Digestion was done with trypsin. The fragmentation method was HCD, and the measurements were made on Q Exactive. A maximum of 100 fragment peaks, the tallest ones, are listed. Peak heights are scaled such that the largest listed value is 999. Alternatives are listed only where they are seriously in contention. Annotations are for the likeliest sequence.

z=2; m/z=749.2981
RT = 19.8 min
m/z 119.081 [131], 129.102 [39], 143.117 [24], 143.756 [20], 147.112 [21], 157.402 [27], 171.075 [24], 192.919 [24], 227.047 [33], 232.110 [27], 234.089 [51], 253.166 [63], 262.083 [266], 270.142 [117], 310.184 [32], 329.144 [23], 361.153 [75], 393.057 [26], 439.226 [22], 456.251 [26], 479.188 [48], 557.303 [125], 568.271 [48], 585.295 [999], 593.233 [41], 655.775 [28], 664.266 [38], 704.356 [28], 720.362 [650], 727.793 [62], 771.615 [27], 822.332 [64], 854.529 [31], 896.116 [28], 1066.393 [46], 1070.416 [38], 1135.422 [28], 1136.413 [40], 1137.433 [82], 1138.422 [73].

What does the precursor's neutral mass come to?
Take the m/z, subtract 1.00728, multiply what remains by 2, and you get 1496.582 Da.

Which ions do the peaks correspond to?
b2: 262.083
y10: 1137.433
b3: 361.153
y7: 822.332
a2: 234.089
y3: 479.188
y9: 1066.393
y4: 593.233
y1-H2O: 129.102
y5: 664.266
y1: 147.112

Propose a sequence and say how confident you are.
* TC[+57.0215]VADESAANC[+57.0215]D[+57.0215]K (0.90)

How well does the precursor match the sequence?
Theoretical m/z 749.3009; mass error -3.7 ppm.